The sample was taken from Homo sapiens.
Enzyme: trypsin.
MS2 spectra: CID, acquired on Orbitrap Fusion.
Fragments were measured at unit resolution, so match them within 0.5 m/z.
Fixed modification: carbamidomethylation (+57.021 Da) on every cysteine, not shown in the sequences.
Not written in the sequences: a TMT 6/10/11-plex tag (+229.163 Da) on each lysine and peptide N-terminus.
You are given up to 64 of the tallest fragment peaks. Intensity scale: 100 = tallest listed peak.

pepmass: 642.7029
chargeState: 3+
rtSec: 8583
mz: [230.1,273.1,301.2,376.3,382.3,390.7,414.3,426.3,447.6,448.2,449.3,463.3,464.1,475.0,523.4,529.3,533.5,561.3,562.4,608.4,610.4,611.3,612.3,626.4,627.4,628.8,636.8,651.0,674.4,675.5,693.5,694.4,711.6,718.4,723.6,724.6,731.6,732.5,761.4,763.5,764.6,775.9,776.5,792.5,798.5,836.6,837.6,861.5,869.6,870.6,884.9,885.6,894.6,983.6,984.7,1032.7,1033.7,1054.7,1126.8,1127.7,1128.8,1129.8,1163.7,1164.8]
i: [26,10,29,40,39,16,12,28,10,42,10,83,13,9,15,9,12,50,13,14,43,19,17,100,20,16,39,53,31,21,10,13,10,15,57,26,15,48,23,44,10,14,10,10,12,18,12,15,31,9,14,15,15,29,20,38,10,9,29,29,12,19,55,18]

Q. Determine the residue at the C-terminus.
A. Lysine [K].

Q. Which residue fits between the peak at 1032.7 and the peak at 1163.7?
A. Peak-to-peak difference 131.0; matches methionine (M), residue mass 131.0.

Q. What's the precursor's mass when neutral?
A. Neutral mass = 3 × (m/z − 1.00728) = 1925.087 Da.

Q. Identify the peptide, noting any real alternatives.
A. LGVIVSAYMHYSK (prob. 99%)

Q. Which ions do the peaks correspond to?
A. y1+ 376.3 | b2-H2O+ or y4++ 382.3 | b7-H2O++ 426.3 | y2+ 463.3 | y2+ 13C 464.1 | y6++ 529.3 | y8++ or y3-H2O+ 608.4 | y3+ 626.4 | y3+ 13C 627.4 | p-H2O+++ 636.8 | b10++ 651.0 | b5-H2O+ 693.5 | b5+ 711.6 | b11-H2O++ 723.6 | b11++ 732.5 | y4+ 763.5 | y4+ 13C 764.6 | b12++ 775.9 | y12++ 792.5 | b6+ 798.5 | b7+ 869.6 | b7+ 13C 870.6 | y5+ 894.6 | b8+ 1032.7 | b8+ 13C 1033.7 | b9+ 1163.7 | b9+ 13C 1164.8

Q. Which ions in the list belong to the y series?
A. y1, y2, y3, y4, y5, y6 and y12.

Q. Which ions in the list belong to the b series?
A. b5, b6, b7, b8, b9, b10, b11 and b12.

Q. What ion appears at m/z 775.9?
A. m/z 775.9 = b12++; the first 12 residues (LGVIVSAYMHYS), charge 2+.

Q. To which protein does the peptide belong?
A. Tensin-2 (TNS2, Q63HR2), residues 238 to 250.